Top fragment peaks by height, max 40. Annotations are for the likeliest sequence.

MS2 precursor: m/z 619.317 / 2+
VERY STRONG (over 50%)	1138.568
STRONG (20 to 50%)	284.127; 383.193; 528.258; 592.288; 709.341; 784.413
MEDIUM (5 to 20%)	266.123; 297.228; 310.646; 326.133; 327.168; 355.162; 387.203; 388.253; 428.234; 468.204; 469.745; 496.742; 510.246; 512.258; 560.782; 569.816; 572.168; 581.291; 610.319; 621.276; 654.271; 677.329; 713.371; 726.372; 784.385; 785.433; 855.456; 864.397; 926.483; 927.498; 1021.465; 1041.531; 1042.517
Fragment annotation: 266.12 is internal-AGH | 355.16 is internal-PDAA | 383.19 is b4 | 388.25 is y3 | 428.23 is y8²⁺ | 510.25 is internal-HMLQ | 512.26 is y10-H2O²⁺ | 560.78 is y11-H2O²⁺ | 610.32 is prec-H2O²⁺ | 713.37 is y6 | 784.41 is y7 | 855.46 is y8 | 926.48 is y9 | 1041.53 is y10 | 1138.57 is y11
Putative peptide: VPDAAAGHMLQK (very high, 99%)
Theoretical neutral mass: 1236.6285 Da
Backbone bonds with an ion: 7 of 11
Residues the ladder does not order: G7-M9, L10-K12

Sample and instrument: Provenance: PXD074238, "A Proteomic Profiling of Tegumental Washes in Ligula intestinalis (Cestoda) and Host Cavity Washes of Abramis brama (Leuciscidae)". Enzyme: trypsin. The mass spectrometer used for acquisition was timsTOF Pro.